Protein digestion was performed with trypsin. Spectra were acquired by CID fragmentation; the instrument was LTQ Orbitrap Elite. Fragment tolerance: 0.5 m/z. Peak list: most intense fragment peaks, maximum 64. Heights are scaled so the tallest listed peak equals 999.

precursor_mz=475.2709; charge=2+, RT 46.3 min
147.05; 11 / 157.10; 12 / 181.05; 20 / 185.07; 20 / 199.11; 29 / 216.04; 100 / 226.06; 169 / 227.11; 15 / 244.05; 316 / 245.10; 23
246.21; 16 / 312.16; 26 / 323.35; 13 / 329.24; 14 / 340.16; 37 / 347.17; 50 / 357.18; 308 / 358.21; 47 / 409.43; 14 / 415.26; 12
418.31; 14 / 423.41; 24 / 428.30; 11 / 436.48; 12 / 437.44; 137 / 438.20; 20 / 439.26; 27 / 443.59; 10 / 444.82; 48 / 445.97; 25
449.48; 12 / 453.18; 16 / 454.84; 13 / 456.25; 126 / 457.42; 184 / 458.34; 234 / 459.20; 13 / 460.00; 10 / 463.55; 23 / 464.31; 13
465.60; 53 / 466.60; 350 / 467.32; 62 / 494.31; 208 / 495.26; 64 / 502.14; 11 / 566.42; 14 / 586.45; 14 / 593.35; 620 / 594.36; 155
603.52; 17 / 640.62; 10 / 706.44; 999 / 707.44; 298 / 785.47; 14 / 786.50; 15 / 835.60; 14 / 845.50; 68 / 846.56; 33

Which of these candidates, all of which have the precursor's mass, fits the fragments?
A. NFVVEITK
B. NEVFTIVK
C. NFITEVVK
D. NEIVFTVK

D
b and y ions that find a matching peak: 4 for A, 7 for B, 4 for C and 12 for D.

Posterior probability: 99%
Annotated peaks:
* 216.04 = a2
* 226.06 = b2-18
* 244.05 = b2
* 340.16 = b3-17
* 347.17 = y3
* 357.18 = b3
* 358.21 = b3 isotope
* 439.26 = b4-17
* 456.25 = b4
* 466.60 = p-18^2
* 494.31 = y4
* 495.26 = y4 isotope
* 593.35 = y5
* 594.36 = y5 isotope
* 706.44 = y6
* 707.44 = y6 isotope